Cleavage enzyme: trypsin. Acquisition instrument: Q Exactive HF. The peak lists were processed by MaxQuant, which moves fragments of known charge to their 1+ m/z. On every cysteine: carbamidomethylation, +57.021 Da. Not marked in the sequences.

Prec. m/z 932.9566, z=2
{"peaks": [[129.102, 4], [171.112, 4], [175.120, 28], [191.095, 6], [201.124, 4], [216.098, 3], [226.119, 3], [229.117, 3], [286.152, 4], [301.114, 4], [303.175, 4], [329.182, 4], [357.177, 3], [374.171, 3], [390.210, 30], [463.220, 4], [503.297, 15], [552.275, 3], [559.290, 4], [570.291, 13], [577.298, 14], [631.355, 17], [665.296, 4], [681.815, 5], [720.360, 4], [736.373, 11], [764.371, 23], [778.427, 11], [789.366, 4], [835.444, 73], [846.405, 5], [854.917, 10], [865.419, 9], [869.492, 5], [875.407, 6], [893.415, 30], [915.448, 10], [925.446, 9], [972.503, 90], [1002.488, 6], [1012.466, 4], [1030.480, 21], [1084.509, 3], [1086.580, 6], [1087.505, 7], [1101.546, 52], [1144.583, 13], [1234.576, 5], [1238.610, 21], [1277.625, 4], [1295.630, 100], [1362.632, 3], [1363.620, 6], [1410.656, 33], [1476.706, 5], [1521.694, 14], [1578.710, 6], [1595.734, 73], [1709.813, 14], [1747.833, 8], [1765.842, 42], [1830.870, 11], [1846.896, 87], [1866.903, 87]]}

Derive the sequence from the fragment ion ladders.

In neutral form, the 2+ precursor at m/z 932.9566 has a mass of 1863.899 Da.

From the C-terminus, the y series, with water plus one proton (19.018) as its origin:
y1 175.120: +156.102 = R
y2 303.175: +128.055 = Q
y3 390.210: +87.035 = S
y4 503.297: +113.087 = L/I
y5 631.355: +128.058 = Q
y6 778.427: +147.072 = F
y7 835.444: +57.017 = G
y8 972.503: +137.059 = H
y9 1101.546: +129.043 = E
y10 1238.610: +137.064 = H
y11 1295.630: +57.020 = G
y12 1410.656: +115.026 = D
y14 1595.734: +185.078 = possibly A + N, or G + Q (order not shown)
y16 1765.842: +170.108 = possibly A + V, or G + L/I (order not shown)
Taking the last y ion from MH+ leaves 99.06 = V

b ladder from the N-terminus, baseline proton = 1.007:
b? 570.291: +569.284 = an unassigned stretch
b? 764.371: +194.080 = possibly G + H (order not shown)
b? 893.415: +129.044 = E
b? 1030.480: +137.065 = H
b? 1087.505: +57.025 = G
b? 1234.576: +147.071 = F
b? 1362.632: +128.056 = Q

So far the sequence reads V(170.108 Da)(185.078 Da)DGHEHGFQLSQR, with masses in place of the unread parts. Each L may be isoleucine.

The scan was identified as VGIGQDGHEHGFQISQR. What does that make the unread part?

GI weighs 170.106, for the gap of 170.108.
GQ weighs 185.080, for the gap of 185.078.
Whole peptide: calculated 1863.898 Da, measured 1863.899.

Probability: 0.99
Marked peaks: a2 129.102, int(GI) 171.112, y1 175.120, int(IS) 201.124, int(SQ) 216.098, y2-NH3 286.152, int(GQD) 301.114, y2 303.175, int(QIS) 329.182, b8-NH3^2 374.171, y3 390.210, y4 503.297, b6-H2O 552.275, b6 570.291, y5 631.355, b13^2 681.815, a8 736.373, b8 764.371, y6 778.427, y14-H2O^2 789.366, y7 835.444, y15-NH3^2 846.405, y15^2 854.917, a9 865.419, b9-H2O 875.407, b9 893.415, y8 972.503, b10-H2O 1012.466, b10 1030.480, y9-NH3 1084.509, b11 1087.505, y9 1101.546, b12 1234.576, y10 1238.610, y11-H2O 1277.625, y11 1295.630, b13 1362.632, y12 1410.656, y13-NH3 1521.694, y14-NH3 1578.710, y14 1595.734, y16-H2O 1747.833, y16 1765.842